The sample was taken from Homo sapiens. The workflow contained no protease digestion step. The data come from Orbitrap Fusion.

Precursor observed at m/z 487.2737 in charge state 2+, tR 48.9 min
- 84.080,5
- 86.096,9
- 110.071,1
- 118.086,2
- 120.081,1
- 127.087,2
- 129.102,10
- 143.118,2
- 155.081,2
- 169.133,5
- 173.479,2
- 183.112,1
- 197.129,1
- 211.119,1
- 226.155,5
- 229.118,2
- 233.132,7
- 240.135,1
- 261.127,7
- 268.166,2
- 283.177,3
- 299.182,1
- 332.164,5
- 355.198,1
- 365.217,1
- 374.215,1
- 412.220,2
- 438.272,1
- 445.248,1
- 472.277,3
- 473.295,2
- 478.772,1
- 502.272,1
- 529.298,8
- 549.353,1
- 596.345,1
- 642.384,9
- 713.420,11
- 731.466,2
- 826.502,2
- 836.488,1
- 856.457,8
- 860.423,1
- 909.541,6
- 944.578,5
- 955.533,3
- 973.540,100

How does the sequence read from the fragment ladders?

Neutral precursor mass: 972.533 Da, from m/z 487.2737 at charge 2+.

For the y series, read from the C-terminus and start from water plus a proton (19.018):
y1 118.086: +99.068 = V
y? 472.277: +354.191 = a gap of unknown composition
y? 529.298: +57.021 = G
y? 642.384: +113.086 = L/I
y? 713.420: +71.036 = A
y? 826.502: +113.082 = L/I
Final y -> MH+: 147.04 = M(+15.99)

Take a proton (1.007) as the start and read the b series from the N-terminus:
b2 261.127: +260.120 = a gap that could be L/I + M(+15.99), or P + Y
b3 332.164: +71.037 = A
b4 445.248: +113.084 = L/I
b5 502.272: +57.024 = G
b? 856.457: +354.185 = a gap of unknown composition
Subtract the last b ion from the whole peptide (MH+, less water): 99.07 = V

Reading, N- to C-terminus: M(ox)LALG(354.185 Da)V (unresolved stretches are given as masses). Leu and Ile weigh the same, so both are written L.

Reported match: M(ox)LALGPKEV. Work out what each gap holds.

354.185 = PKE (calculated 354.190)
The peptide's calculated mass is 972.531 Da.

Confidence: 0.99
Labelled peaks: precursor 973.54, y7 713.42, y6 642.38, immonium L/I 86.10, b8 856.46, y5 529.30, a2 233.13, b2 261.13, b3 332.16, immonium K-NH3 84.08, internal GPK 283.18, y4 472.28, internal GPKE 412.22, y2-H2O 229.12, y1 118.09, y8 826.50, b3-CH4SO 268.17, b4 445.25, b2-CH4SO 197.13, internal PKE 355.20, b5-CH4SO 438.27, b5 502.27